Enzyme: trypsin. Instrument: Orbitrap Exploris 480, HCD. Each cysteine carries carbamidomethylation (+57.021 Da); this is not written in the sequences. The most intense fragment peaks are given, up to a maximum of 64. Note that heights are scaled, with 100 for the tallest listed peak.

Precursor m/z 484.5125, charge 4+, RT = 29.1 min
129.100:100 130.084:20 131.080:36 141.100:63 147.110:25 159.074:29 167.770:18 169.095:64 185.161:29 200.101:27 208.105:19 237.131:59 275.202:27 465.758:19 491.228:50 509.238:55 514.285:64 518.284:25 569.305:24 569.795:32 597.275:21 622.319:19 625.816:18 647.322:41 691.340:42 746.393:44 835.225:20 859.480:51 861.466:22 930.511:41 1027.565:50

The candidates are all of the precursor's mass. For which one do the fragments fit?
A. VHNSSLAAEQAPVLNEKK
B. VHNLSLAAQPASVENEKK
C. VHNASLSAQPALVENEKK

VHNASLSAQPALVENEKK, candidate C. For the b and y ions, the match counts are 3 for A, 4 for B and 11 for C.

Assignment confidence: high
Labelled peaks: y1-H2O 129.10 | y1-NH3 130.08 | int AS-CO 131.08 | int PA-CO 141.10 | y1 147.11 | int AS 159.07 | int PA 169.10 | int AQ 200.10 | b2 237.13 | y2 275.20 | y8^2 465.76 | b5-H2O 491.23 | b5 509.24 | y9^2 514.29 | y4 518.28 | y10-H2O^2 569.31 | y10-NH3^2 569.80 | b6 622.32 | y5 647.32 | b7-H2O 691.34 | y6 746.39 | y7 859.48 | y8 930.51 | y9 1027.57